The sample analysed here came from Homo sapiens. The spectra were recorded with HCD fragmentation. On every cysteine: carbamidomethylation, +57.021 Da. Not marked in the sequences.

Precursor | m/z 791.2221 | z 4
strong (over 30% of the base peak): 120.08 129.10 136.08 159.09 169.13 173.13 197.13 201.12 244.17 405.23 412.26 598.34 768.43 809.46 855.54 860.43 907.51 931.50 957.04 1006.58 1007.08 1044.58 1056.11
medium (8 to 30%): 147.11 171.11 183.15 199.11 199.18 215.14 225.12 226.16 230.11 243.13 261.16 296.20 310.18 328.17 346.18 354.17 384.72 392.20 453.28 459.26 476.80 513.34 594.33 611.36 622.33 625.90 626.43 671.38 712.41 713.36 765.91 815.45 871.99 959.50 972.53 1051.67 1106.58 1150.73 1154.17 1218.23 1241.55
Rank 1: KILSAITQPVVVVAIVGLYRTGKSYLMNK, probability 99%
Molecular formula: C146H249N37O38S | Intensity explained: 33% | Bond coverage: 14 of 28 | Precursor neutral mass: 3160.859 Da | Residues the ladder does not order: K1-A5, T7-Q8, G17-L26
Labelled peaks:
| m/z | ion |
|---|---|
| 136.08 | imm(Y) |
| 855.54 | b8+ |
| 907.51 | y16++ |
| 1007.08 | y18++ 13C |
| 1056.11 | y19++ |
| 957.04 | y17++ |
| 1006.58 | y18++ |
| 129.10 | y1-H2O+ |
| 169.13 | b3-H2O++ |
| 765.91 | y13++ |
| 626.43 | b6+ |
| 871.99 | y15++ |
| 1154.17 | y21++ |
| 815.45 | y14++ |
| 296.20 | internal PVV |
| 513.34 | b5+ |
| 147.11 | y1+ |
| 1150.73 | b11+ |
| 261.16 | y2+ |
| 476.80 | b9++ |
| 392.20 | y3+ |